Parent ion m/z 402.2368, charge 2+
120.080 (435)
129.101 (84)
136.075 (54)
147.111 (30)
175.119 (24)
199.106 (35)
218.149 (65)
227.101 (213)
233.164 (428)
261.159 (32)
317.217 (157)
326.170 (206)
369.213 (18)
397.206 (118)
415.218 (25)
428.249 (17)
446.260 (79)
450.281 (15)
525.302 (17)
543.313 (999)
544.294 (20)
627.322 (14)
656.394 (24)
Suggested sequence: FLPEVAK
Assignment confidence: secure, 99%
Also possible: none close
Mods: none | Formula: C39H62N8O10 | Calculated mass: 802.4589 Da | Mass error: +0.2 ppm | Bond coverage: 6 of 6 | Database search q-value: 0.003 | Source protein: Bactericidal permeability-increasing protein (BPI, P17213) | Termini: one end was not made by the enzyme
Fragment assignments: {"147.111": "y1", "218.149": "y2", "317.217": "y3", "446.260": "y4", "543.313": "y5", "656.394": "y6", "261.159": "b2", "129.101": "y1-H2O", "428.249": "y4-H2O", "525.302": "y5-H2O", "233.164": "a2", "199.106": "PE-CO internal", "227.101": "PE internal", "326.170": "PEV internal", "397.206": "PEVA internal", "120.080": "Imm-F"}

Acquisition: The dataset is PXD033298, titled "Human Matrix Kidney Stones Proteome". Organism(s): Homo sapiens. Sample details: material: kidney matrix stone; clinical group: nephrolithiasis; extract: guanidine HCl/EDTA protein extract, tryptic digest. Proteins were proteolysed with trypsin. MS instrument: Orbitrap Fusion.